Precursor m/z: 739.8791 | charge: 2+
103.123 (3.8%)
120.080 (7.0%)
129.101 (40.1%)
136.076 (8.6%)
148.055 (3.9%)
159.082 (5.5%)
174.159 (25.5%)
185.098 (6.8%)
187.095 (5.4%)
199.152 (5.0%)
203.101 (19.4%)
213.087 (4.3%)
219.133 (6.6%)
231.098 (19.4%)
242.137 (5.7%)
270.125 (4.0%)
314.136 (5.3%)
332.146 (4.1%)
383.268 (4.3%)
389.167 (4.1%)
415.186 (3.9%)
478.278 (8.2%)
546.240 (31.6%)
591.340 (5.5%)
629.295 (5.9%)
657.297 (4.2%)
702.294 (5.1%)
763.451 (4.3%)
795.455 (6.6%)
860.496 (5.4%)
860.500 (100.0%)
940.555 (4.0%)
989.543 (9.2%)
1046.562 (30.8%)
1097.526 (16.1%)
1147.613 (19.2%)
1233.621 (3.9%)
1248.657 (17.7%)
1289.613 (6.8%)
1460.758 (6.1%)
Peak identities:
- y4+, 478.278
- y7+ +ATI, 763.451
- y8+ +P, 860.500
- y9+ +E, 989.543
- y10+ +G, 1046.562
- y11+ +T, 1147.613
- y12+ +T, 1248.657
- b2+ +TE, 231.098
- b3+ +T, 332.146
- b2-H2O+, 213.087
- b3-H2O+, 314.136
- b4-H2O+, 415.186
- a2+, 203.101
- ETTG internal, 389.167
- Imm-F, 120.080
Shortlist:
1. TETTGEPATIFVGR, probability 99%
Modifications: none; Chemical formula: C64H103N17O23; Calculated mass: 1477.7413 Da; Mass error: +1.6 ppm; Share of listed intensity explained: 53%; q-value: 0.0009; Order taken from the database: T1-E2, A8-I10, F11-R14

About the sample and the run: The peptides come from proteins digested with trypsin.